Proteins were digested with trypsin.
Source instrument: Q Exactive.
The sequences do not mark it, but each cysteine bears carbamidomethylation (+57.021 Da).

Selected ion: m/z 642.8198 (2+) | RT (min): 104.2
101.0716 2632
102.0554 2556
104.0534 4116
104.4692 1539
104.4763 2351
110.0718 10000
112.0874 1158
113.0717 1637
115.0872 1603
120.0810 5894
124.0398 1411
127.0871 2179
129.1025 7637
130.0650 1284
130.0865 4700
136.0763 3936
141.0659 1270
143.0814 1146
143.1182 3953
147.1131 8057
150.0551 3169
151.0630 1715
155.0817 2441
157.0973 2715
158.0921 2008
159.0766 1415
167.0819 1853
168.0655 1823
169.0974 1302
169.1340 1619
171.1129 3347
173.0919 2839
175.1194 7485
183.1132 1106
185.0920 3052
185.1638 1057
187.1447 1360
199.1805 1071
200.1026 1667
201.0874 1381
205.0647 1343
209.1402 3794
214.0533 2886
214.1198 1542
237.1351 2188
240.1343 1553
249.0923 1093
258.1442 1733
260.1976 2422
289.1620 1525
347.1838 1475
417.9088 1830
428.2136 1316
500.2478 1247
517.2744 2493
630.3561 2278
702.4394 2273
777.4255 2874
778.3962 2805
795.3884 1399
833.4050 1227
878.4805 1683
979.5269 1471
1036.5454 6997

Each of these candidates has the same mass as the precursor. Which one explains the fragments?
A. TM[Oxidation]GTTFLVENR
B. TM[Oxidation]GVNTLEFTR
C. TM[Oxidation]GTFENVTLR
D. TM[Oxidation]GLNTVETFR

Option A. Count the b and y ions that match: 9 for A, 4 for B, 5 for C and 4 for D.

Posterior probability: 0.99
Fragment annotation: 175.1194 y1, 289.1620 y2, 517.2744 y4, 630.3561 y5, 777.4255 y6, 878.4805 y7, 979.5269 y8, 1036.5454 y9, 249.0923 b2, 158.0921 y1-NH3, 500.2478 y4-NH3, 185.0920 b2-CH4SO, 102.0554 imm. E, 104.0534 imm. M, 112.0874 imm. R-NH3, 120.0810 imm. F